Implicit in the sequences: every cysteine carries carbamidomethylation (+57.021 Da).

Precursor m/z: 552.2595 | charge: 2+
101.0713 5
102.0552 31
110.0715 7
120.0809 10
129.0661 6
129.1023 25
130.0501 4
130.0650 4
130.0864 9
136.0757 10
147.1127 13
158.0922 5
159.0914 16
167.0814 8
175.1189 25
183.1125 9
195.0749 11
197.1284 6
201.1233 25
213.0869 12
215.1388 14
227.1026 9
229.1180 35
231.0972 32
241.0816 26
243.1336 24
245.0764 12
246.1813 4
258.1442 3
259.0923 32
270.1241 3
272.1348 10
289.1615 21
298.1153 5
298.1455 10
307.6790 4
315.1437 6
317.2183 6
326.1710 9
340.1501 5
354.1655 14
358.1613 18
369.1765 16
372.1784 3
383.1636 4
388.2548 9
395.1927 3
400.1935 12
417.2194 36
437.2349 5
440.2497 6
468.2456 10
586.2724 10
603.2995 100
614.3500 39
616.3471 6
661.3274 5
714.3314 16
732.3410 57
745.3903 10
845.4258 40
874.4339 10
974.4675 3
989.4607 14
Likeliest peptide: EELEWQNR
ID confidence: confident
Alternatives: none
PTMs: none; Theoretical neutral mass: 1102.5043 Da; Precursor error: +0.1 ppm; Explained intensity: 58%; Protein's organism: Homo sapiens; Observed mass: 1102.504 Da
Explained peaks: 175.1189 is y1 +R, 289.1615 is y2 +N, 417.2194 is y3 +Q, 603.2995 is y4 +W, 732.3410 is y5 +E, 845.4258 is y6 +L, 974.4675 is y7 +E, 259.0923 is b2 +EE, 372.1784 is b3 +L, 158.0922 is y1-NH3, 272.1348 is y2-NH3, 400.1935 is y3-NH3, 586.2724 is y4-NH3, 714.3314 is y5-H2O, 358.1613 is y5-NH3++, 241.0816 is b2-H2O, 354.1655 is b3-H2O, 102.0552 is a1, 231.0972 is a2, 215.1388 is int. EL-CO, 243.1336 is int. EL, 315.1437 is int. WQ, 101.0713 is immonium Q, 159.0914 is immonium W
Probable co-eluting peptide: IDEMPEAAVK (2+), giving 147.1127 is y1, 229.1180 is b2, 246.1813 is y2, 317.2183 is y3, 388.2548 is y4, 614.3500 is y6, 745.3903 is y7, 874.4339 is y8, 989.4607 is y9

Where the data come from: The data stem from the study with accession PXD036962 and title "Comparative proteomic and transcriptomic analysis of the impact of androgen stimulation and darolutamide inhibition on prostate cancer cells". The sample analysed here came from Homo sapiens. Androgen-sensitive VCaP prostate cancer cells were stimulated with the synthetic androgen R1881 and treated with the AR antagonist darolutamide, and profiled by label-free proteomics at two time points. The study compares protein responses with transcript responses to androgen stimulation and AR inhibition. Protease: trypsin. Recorded with HCD fragmentation (instrument: Q Exactive Plus).